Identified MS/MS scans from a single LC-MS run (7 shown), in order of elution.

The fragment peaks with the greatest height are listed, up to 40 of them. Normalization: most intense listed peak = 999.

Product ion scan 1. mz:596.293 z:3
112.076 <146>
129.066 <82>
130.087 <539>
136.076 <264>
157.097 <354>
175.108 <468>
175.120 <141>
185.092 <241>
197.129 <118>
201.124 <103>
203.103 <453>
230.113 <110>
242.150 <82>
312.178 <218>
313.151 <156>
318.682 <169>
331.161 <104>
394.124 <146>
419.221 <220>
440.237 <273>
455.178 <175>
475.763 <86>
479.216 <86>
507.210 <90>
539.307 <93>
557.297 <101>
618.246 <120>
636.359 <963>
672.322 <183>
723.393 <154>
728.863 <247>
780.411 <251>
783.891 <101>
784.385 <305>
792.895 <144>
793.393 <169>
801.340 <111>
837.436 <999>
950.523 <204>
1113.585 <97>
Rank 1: TTQLDDYLGGSPVQHR - firm, 99%
Species: Homo sapiens
Fragment ions: y1 = 175.120 | y2 = 312.178 | y3 = 440.237 | y4 = 539.307 | y5 = 636.359 | y5++ = 318.682 | y6 = 723.393 | y7 = 780.411 | y8 = 837.436 | y8++ = 419.221 | y9 = 950.523 | y9++ = 475.763 | y10 = 1113.585 | y10++ = 557.297 | y12++ = 672.322 | y13++ = 728.863 | y14++ = 792.895 | b2 = 203.103 | b3 = 331.161 | y14-H2O++ = 783.891 | y14-NH3++ = 784.385 | b2-H2O = 185.092 | b3-H2O = 313.151 | a2 = 175.108 | int PV = 197.129 | int TQ = 230.113 | int QL = 242.150 | int DDY = 394.124 | int LDDY = 507.210 | imm. Y = 136.076 | y14++ 13C = 793.393

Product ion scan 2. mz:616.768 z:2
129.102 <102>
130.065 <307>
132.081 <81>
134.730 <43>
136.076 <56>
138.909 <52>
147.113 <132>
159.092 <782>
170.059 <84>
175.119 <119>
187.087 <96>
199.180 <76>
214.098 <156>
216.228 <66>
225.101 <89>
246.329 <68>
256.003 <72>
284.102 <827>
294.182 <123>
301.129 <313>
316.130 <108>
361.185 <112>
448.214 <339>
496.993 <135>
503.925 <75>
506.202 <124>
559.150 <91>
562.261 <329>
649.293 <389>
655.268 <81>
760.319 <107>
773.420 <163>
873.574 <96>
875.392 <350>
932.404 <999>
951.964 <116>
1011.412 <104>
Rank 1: WNGPESNSGER - firm, 99%
Species: Homo sapiens
Fragment ions: y1 = 175.119 | y3 = 361.185 | y4 = 448.214 | y5 = 562.261 | y6 = 649.293 | y8 = 875.392 | y9 = 932.404 | b2 = 301.129 | y7-H2O = 760.319 | b2-NH3 = 284.102 | imm. W = 159.092

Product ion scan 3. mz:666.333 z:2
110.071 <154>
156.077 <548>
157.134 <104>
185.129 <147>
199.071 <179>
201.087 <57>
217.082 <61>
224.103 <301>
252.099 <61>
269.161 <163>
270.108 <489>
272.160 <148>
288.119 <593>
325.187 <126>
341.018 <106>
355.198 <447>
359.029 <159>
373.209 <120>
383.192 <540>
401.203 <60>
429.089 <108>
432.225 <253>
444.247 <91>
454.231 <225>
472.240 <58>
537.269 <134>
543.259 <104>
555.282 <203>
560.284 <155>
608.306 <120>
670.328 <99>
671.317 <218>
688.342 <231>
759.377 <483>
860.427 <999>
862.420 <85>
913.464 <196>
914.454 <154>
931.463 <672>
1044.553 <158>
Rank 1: ESALATAQQYLH - firm, 99%
Species: Homo sapiens
Fragment ions: y1 = 156.077 | y2 = 269.161 | y3 = 432.225 | y4 = 560.284 | y5 = 688.342 | y6 = 759.377 | y7 = 860.427 | y8 = 931.463 | y9 = 1044.553 | b2 = 217.082 | b3 = 288.119 | b4 = 401.203 | b5 = 472.240 | y4-NH3 = 543.259 | y5-NH3 = 671.317 | b2-H2O = 199.071 | b3-H2O = 270.108 | b4-H2O = 383.192 | b5-H2O = 454.231 | b6-H2O = 555.282 | a4 = 373.209 | a5 = 444.247 | int AL-CO = 157.134 | int AL = 185.129 | int SAL = 272.160 | imm. H = 110.071

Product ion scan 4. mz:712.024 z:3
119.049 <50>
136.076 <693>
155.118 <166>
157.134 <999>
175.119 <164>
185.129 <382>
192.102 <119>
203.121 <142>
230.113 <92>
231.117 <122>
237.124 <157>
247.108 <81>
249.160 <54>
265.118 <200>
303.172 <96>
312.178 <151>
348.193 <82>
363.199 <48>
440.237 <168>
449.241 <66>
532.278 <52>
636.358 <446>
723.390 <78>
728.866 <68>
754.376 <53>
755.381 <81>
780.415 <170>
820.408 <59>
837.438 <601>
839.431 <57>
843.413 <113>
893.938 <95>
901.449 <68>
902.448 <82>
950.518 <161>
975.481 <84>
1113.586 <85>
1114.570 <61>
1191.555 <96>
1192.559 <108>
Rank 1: AIYTTQLDDYLGGSPVQHR - firm, 99%
Species: Homo sapiens
Fragment ions: y1 = 175.119 | y2 = 312.178 | y3 = 440.237 | y5 = 636.358 | y6 = 723.390 | y7 = 780.415 | y8 = 837.438 | y9 = 950.518 | y10 = 1113.586 | y13++ = 728.866 | y15++ = 843.413 | y16++ = 893.938 | y17++ = 975.481 | b2 = 185.129 | b3 = 348.193 | b4 = 449.241 | y8-NH3 = 820.408 | b5-H2O = 532.278 | a2 = 157.134 | int TQ = 230.113 | int YT-CO = 237.124 | int YT-H2O = 247.108 | int YT = 265.118 | imm. Y = 136.076

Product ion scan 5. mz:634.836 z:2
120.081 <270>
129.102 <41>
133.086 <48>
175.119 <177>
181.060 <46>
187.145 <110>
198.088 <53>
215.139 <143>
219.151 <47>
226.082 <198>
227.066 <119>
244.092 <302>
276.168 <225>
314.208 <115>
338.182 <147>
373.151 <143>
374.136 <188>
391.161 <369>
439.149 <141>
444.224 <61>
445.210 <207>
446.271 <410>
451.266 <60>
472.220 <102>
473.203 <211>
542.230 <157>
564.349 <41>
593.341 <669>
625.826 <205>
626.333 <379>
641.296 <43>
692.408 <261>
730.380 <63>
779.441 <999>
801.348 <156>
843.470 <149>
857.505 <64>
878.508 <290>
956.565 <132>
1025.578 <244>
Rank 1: QDFVSVFGITR - firm, 99%
Species: Homo sapiens
Fragment ions: y1 = 175.119 | y2 = 276.168 | y4 = 446.271 | y5 = 593.341 | y6 = 692.408 | y7 = 779.441 | y8 = 878.508 | y9 = 1025.578 | b2 = 244.092 | b3 = 391.161 | b2-H2O = 226.082 | b2-NH3 = 227.066 | b3-H2O = 373.151 | b3-NH3 = 374.136 | b4-H2O = 472.220 | b4-NH3 = 473.203 | parent-H2O++ = 625.826 | int IT-CO = 187.145 | int IT = 215.139 | imm. F = 120.081

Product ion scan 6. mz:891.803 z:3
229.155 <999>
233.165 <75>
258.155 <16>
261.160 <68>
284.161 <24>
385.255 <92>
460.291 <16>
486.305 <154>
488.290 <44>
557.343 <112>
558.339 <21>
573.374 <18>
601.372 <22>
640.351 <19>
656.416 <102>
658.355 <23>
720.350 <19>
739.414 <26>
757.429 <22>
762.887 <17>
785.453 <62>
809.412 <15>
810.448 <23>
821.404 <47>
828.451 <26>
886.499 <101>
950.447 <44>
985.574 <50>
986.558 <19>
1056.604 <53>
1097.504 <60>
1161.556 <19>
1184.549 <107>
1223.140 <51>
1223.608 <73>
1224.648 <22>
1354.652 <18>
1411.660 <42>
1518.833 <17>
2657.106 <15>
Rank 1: STIMLYHISDSAGQLAVTEVATRPL - good, 90%
Species: Homo sapiens
Fragment ions: y2 = 229.155 | y3 = 385.255 | y4 = 486.305 | y5 = 557.343 | y6 = 656.416 | y7 = 785.453 | y8 = 886.499 | y9 = 985.574 | y10 = 1056.604 | b10 = 1161.556 | b15++ = 809.412 | b23++ = 1223.140 | b3-H2O = 284.161 | int TR = 258.155

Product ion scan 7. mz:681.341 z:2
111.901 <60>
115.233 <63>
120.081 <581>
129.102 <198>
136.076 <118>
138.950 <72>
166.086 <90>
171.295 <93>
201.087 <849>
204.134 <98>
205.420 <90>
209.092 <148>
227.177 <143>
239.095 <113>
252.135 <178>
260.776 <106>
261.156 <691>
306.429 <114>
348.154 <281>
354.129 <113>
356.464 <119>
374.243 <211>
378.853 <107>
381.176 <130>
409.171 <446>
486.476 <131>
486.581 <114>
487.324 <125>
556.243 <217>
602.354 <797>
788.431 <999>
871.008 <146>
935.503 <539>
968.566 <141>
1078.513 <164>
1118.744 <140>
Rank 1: EPAEFWDLLGGK - firm, 99%
Species: Homo sapiens
Fragment ions: y2 = 204.134 | y3 = 261.156 | y4 = 374.243 | y5 = 487.324 | y6 = 602.354 | y7 = 788.431 | y8 = 935.503 | y1-H2O = 129.102 | b2-H2O = 209.092 | b4-H2O = 409.171 | b5-H2O = 556.243 | int AE = 201.087 | int LL = 227.177 | int AEF = 348.154 | imm. F = 120.081

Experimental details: Taxon: Homo sapiens. The method of fragmentation was HCD.